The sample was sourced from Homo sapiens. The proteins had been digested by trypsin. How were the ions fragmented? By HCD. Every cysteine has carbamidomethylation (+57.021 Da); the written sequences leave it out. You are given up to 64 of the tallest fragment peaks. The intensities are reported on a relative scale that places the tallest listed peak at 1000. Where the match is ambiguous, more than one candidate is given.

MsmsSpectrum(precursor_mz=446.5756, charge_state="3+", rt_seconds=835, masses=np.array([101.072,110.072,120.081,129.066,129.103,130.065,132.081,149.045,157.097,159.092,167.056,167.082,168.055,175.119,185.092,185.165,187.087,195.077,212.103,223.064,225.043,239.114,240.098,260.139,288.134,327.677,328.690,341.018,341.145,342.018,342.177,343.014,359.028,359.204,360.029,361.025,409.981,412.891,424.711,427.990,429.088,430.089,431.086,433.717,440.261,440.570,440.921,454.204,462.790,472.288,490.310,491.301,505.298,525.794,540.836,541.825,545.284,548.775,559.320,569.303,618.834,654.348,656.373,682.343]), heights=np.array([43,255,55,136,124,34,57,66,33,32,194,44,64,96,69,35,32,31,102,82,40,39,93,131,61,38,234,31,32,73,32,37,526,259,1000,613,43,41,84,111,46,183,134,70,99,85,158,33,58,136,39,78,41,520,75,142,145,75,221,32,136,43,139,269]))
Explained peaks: 525.79 (y9++), 682.34 (b5), 359.20 (y3), 110.07 (immonium H), 328.69 (y6++), 559.32 (y5), 545.28 (b4), 656.37 (y6), 472.29 (y4), 618.83 (y10++), 260.14 (a2), 175.12 (y1), 440.57 (p-H2O+++), 424.71 (b7-H2O++), 433.72 (b7++), 288.13 (b2), 654.35 (a5), 412.89 (y10+++), 342.18 (y3-NH3), 159.09 (immonium W)
Sequence: TWTRHPSLPSR 99%
Elemental formula: C59H92N20O16; Calculated mass: 1336.7000 Da; Precursor error: +3.7 ppm; Matched intensity: 37%; Cleavages seen: 8 of 10; Protein: Kelch domain-containing protein 8B (KLHDC8B, Q8IXV7); Protein positions: 201-211; Species: Homo sapiens; Measured neutral mass: 1336.705 Da; Order not fixed by the main ion series: T3-R4, P9-S10